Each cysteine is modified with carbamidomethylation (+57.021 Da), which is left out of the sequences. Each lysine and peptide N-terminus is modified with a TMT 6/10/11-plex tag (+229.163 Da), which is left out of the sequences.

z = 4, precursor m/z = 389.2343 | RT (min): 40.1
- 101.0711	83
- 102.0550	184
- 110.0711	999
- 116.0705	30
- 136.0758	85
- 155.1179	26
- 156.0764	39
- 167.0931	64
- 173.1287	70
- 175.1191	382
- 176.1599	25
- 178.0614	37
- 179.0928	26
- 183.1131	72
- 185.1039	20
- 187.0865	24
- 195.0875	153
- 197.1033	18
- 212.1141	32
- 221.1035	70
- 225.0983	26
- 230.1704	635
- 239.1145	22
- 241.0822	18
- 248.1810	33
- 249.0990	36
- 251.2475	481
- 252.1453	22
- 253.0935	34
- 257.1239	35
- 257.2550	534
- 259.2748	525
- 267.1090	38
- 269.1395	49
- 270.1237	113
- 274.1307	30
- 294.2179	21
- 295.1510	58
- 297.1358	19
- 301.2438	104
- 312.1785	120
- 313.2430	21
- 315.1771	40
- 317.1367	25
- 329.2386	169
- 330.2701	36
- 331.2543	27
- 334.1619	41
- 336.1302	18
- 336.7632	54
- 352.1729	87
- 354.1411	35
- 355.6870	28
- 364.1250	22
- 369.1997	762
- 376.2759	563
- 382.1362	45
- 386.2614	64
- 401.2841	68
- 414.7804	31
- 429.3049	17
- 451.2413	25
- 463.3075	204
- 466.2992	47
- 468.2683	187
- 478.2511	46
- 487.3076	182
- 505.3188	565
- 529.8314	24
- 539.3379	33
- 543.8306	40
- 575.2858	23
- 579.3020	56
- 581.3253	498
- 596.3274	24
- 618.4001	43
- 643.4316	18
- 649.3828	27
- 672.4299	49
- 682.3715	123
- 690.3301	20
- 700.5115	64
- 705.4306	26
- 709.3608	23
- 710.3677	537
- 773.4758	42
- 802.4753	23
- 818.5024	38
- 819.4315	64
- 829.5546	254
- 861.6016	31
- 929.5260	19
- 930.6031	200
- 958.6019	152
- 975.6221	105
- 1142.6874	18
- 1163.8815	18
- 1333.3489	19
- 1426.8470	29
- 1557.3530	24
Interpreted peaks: 175.12 [y1 +R], 312.18 [y2 +H], 369.20 [y3 +G], 185.10 [y3(2+)], 468.27 [y4 +V], 596.33 [y5 +Q], 294.22 [b1(2+) +K], 700.51 [b2 +L], 829.55 [b3 +E], 958.60 [b4 +E], 543.83 [b5(2+) +Q], 295.15 [y2-17], 352.17 [y3-17], 451.24 [y4-17], 579.30 [y5-17], 930.60 [a4], 101.07 [Imm-Q], 102.06 [Imm-E], 110.07 [Imm-H], 230.17 [whole tag]
Proposed peptide: KLEEQVGHR
Estimated probability: 99%
Other possibilities: n/a
Modified residues: only the fixed ones
Elemental formula: C62[13C]8H118N18[15N]2O19
Monoisotopic mass: 1552.9091 Da
Precursor mass error: -0.7 ppm
Intensity explained: 38%
Bonds covered: 8 of 8
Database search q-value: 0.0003
Protein: protein kinase C (MGAL_10B001496, A0A8B6GB29)
Position in protein: 771-779
Precursor neutral mass: 1552.908 Da
Stretches of unproven order: none

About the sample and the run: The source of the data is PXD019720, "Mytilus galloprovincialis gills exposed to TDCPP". Sample origin: Mytilus galloprovincialis. Conditions of this sample: run type: fraction series; material: gills; mixed conditions: control, solvent control (acetone) and TDCPP 10 µg/L at 7 and 28 days; extract: high pH reversed-phase peptide fraction; fraction: fraction 4. Digested with trypsin. Run on LTQ Orbitrap Elite.